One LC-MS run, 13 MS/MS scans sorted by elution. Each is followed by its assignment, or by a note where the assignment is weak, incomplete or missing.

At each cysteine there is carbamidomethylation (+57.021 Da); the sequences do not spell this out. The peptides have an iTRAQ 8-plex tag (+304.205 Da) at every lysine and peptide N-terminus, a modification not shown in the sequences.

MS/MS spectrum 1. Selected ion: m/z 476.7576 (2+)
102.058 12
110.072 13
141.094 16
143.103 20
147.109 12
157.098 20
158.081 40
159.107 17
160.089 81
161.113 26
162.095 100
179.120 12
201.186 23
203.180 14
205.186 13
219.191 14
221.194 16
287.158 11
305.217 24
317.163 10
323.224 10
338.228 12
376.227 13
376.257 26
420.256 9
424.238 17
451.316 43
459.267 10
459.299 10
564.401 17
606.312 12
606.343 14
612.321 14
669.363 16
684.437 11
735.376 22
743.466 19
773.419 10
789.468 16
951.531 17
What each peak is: nothing assigned
First choice: unidentified

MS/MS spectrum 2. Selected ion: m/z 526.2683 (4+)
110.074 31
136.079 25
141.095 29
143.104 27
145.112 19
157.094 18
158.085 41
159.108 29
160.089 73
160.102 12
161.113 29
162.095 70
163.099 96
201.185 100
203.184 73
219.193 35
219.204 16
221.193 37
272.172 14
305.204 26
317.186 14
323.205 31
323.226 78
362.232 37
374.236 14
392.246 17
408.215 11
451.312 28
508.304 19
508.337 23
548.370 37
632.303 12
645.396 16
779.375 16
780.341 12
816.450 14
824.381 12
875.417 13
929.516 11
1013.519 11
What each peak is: nothing assigned
First choice: no reliable match

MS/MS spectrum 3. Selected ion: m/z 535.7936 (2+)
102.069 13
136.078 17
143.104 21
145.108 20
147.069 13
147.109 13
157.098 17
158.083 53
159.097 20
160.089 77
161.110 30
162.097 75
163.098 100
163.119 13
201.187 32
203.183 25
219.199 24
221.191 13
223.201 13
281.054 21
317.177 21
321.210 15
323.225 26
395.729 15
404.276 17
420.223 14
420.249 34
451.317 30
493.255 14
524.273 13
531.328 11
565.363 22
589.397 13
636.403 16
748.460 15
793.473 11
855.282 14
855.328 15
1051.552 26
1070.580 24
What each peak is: nothing assigned
First choice: none found

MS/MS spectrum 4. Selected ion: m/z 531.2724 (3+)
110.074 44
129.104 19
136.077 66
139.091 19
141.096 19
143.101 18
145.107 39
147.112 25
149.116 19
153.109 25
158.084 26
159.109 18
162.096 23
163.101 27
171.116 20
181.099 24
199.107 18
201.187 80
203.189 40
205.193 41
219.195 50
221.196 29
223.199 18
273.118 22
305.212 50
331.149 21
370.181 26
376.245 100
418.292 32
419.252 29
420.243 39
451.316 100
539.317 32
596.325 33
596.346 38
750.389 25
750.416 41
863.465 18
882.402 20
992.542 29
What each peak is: nothing assigned
First choice: none found

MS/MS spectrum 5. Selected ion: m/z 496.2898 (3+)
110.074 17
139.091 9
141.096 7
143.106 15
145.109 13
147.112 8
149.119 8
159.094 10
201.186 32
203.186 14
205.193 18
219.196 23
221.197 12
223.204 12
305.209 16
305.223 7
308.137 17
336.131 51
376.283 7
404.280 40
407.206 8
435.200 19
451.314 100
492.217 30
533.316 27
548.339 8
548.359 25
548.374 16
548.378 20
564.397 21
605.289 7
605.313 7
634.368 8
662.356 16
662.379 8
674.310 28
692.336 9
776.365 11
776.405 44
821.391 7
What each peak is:
* 451.314 = y1
* 564.397 = y2
* 404.280 = b1
* 533.316 = b2
* 662.356 = b3
* 776.405 = b4
* 376.283 = a1
* 634.368 = a3
* 305.209 = intact tag
First choice: VEENFLK
Conf.: 0.80

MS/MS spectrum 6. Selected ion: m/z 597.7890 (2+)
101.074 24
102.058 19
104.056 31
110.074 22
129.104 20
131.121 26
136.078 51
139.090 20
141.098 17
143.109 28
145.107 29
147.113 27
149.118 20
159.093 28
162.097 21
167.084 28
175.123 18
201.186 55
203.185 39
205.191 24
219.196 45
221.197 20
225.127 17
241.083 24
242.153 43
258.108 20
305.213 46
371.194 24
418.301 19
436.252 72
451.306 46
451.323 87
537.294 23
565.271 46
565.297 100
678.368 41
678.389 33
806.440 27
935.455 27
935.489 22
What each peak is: nothing assigned
First choice: not identified

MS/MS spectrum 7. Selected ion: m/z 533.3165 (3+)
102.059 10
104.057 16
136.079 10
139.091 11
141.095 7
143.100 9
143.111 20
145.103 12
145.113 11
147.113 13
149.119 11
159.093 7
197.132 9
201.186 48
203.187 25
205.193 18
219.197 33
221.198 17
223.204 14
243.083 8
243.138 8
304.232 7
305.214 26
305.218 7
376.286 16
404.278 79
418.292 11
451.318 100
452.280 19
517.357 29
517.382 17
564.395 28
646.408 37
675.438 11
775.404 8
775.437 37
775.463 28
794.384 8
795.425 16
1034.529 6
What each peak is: nothing assigned
First choice: unidentified

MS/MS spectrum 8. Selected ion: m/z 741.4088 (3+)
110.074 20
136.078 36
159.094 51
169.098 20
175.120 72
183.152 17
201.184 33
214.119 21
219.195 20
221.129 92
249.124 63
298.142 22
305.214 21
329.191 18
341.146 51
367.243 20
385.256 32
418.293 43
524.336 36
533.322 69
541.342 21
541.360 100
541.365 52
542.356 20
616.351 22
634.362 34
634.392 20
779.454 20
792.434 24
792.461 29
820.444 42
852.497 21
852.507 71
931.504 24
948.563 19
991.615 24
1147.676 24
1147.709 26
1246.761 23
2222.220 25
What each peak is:
* 175.120 = y1
* 541.360 = y4
* 852.507 = y7
* 418.293 = b1
* 533.322 = b2
* 634.362 = b3
* 820.444 = b4
* 524.336 = y4-17
* 616.351 = b3-18
* 2222.220 = precursor
* 341.146 = PQD internal
* 367.243 = PLR internal
* 159.094 = immonium W
* 305.214 = intact tag
First choice: LDTWPLPQDPVDPLRR
Conf.: 0.90

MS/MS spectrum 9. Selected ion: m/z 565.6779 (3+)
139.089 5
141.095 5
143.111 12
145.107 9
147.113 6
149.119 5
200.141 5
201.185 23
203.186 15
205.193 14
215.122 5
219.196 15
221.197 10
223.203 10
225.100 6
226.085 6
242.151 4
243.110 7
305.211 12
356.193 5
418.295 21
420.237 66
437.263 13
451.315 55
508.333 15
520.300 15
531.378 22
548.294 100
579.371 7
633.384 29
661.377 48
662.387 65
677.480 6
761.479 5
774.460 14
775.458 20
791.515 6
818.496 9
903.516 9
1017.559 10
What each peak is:
* 451.315 = y1
* 420.237 = b1
* 548.294 = b2
* 661.377 = b3
* 774.460 = b4
* 520.300 = a2
* 633.384 = a3
* 305.211 = intact tag
First choice: DQLIEVIEK
Conf.: 0.70

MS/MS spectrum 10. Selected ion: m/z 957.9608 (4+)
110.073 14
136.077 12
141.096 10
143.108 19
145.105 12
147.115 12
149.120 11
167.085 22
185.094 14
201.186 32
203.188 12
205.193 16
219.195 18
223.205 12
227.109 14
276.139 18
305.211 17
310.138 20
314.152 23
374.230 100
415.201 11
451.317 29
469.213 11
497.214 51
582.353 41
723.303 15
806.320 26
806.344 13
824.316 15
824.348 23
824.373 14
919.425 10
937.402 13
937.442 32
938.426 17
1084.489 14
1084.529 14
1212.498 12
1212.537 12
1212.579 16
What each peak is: nothing assigned
First choice: none found

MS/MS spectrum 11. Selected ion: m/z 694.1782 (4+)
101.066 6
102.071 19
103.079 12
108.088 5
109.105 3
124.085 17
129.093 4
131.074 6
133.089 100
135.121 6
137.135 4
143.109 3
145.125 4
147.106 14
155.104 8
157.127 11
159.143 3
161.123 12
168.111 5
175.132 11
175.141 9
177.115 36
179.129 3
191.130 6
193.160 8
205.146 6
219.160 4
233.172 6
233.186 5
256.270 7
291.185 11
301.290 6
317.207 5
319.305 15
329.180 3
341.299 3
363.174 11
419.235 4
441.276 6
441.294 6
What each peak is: nothing assigned
First choice: no confident match

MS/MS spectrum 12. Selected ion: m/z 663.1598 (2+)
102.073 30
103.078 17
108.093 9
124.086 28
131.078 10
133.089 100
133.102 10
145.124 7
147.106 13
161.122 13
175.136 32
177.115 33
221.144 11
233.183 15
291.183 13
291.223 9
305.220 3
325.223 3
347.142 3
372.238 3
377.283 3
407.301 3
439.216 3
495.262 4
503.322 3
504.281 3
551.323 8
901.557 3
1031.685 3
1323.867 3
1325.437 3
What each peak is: nothing assigned
First choice: none found

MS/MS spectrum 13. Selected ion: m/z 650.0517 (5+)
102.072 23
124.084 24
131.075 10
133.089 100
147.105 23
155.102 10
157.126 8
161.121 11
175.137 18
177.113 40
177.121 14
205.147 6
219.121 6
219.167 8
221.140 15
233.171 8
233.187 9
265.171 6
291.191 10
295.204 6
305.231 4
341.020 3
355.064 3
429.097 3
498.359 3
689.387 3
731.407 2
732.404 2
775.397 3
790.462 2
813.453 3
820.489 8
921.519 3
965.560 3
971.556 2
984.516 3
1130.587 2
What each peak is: nothing assigned
First choice: unidentified

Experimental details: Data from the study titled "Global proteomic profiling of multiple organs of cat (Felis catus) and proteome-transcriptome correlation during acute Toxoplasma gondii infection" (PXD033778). Species sampled: Felis catus. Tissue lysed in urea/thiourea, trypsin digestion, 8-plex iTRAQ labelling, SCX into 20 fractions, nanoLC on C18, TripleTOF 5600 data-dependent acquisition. Sample details: time: 7 days post-infection. The peptides come from proteins digested with trypsin. Instrument | TripleTOF 5600.